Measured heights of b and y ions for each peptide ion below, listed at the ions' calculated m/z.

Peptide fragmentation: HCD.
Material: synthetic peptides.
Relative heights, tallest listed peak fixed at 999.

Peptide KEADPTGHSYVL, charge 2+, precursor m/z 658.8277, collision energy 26
132.102 20 y(1)
231.170 90 y(2)
258.145 20 b(2)
329.182 30 b(3)
350.169 30 b(7)++
394.234 10 y(3)
418.698 60 b(8)++
444.209 290 b(4)
462.215 230 b(9)++
530.259 60 y(10)++
543.746 519 b(10)++
593.280 999 b(11)++
618.325 20 y(5)
642.309 20 b(6)
675.346 20 y(6)
699.331 20 b(7)
836.390 110 b(8)
873.446 290 y(8)
923.422 70 b(9)
988.473 30 y(9)
1059.510 90 y(10)
1086.485 100 b(10)
1185.553 20 b(11)
1188.553 80 y(11)

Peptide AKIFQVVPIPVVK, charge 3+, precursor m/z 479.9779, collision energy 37
147.113 60 y(1)
200.139 70 b(2)
246.181 260 y(2)
294.679 50 b(5)++
313.223 40 b(3)
326.723 40 y(6)++
345.250 30 y(3)
442.302 999 y(4)
460.292 50 b(4)
555.386 50 y(5)
588.350 130 b(5)
652.439 470 y(6)
687.419 230 b(6)
751.508 30 y(7)

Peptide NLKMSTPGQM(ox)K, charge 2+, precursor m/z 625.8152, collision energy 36
147.113 110 y(1)
228.134 240 b(2)
294.148 250 y(2)
356.229 100 b(3)
422.207 10 y(3)
479.228 80 y(4)
487.270 230 b(4)
568.794 10 y(10)++
574.302 70 b(5)
576.281 999 y(5)
675.349 100 b(6)
677.329 140 y(6)
764.361 270 y(7)
772.402 30 b(7)
895.401 390 y(8)
1023.496 180 y(9)

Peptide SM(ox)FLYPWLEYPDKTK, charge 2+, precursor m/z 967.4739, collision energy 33
147.113 30 y(1)
235.075 629 b(2)
248.160 30 y(2)
376.255 90 y(3)
382.143 899 b(3)
495.227 250 b(4)
588.335 539 y(5)
638.832 90 y(10)++
658.291 40 b(5)
720.364 40 y(11)++
751.398 280 y(6)
880.441 120 y(7)
993.525 130 y(8)
1179.604 80 y(9)
1276.657 999 y(10)
1439.721 260 y(11)
1552.805 50 y(12)
1699.873 40 y(13)